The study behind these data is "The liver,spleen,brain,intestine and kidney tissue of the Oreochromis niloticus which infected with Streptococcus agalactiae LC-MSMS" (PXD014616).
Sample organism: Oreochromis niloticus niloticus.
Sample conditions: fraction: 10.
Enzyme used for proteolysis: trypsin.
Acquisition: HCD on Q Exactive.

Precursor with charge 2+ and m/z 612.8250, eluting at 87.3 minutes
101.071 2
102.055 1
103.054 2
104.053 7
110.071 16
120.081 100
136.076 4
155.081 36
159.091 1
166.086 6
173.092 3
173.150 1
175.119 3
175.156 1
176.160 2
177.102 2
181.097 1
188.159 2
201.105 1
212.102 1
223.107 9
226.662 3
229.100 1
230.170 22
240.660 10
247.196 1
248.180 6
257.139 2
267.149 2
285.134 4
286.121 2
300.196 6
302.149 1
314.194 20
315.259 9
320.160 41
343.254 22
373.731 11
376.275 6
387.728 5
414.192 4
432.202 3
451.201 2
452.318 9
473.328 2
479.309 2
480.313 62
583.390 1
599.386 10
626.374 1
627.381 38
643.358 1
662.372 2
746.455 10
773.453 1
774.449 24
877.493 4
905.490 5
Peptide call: (+229.16)-LHFFMPGF - 99%
Elemental formula: C59[13C]4H86N11[15N]O11S
Precursor mass error: -0.8 ppm
Matched intensity: 81%
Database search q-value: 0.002
Order taken from the database: none
Peak annotations: y1 at 166.09 | y2 at 223.11 | y3 at 320.16 | y4 at 451.20 | b1 at 343.25 | b2 at 480.31 | b3 at 627.38 | b4 at 774.45 | b4^2 at 387.73 | b5 at 905.49 | y3-H2O at 302.15 | a1 at 315.26 | a2 at 452.32 | a3 at 599.39 | a4 at 746.46 | a5 at 877.49 | internal PG at 155.08 | internal MP-CO at 201.11 | internal MP at 229.10 | internal HF-CO at 257.14 | internal HF at 285.13 | internal MPG at 286.12 | internal HFF at 432.20 | imm. M at 104.05 | imm. H at 110.07 | imm. F at 120.08 | whole tag at 230.17